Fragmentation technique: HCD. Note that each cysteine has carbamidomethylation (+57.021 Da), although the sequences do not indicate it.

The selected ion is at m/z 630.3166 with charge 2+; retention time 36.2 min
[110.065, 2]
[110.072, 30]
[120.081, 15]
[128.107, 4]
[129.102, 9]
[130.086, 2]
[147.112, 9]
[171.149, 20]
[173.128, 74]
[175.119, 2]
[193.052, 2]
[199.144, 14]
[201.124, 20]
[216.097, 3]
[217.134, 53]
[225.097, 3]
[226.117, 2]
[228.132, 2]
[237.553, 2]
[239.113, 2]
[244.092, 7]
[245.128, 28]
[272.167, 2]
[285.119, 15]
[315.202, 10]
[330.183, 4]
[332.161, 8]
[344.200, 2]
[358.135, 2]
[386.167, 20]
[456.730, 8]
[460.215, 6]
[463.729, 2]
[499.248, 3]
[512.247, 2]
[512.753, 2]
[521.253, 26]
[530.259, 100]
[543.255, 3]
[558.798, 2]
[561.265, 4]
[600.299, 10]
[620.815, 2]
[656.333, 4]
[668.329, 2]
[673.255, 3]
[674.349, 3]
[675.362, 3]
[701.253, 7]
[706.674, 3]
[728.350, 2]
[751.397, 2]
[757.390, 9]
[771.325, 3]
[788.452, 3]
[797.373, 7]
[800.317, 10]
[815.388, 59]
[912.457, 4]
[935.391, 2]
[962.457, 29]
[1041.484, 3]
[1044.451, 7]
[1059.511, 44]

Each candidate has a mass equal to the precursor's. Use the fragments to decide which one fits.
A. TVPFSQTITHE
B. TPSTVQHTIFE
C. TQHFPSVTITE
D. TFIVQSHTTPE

A, that is, TVPFSQTITHE. How many b and y ions does each candidate match? 10 for A, 0 for B, 0 for C and 0 for D.

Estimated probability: 99%
Matched peaks: 110.072 (Imm-H) | 120.081 (Imm-F) | 173.128 (a2) | 201.124 (b2) | 216.097 (int(SQ)) | 217.134 (int(PF-28)) | 239.113 (int(TH)) | 245.128 (int(PF)) | 285.119 (y2) | 332.161 (int(PFS)) | 386.167 (y3) | 460.215 (int(PFSQ)) | 499.248 (y4) | 521.253 (y9-18^2) | 530.259 (y9^2) | 561.265 (int(PFSQT)) | 600.299 (y5) | 674.349 (int(PFSQTI)) | 728.350 (y6) | 797.373 (y7-18) | 815.388 (y7) | 962.457 (y8) | 1059.511 (y9)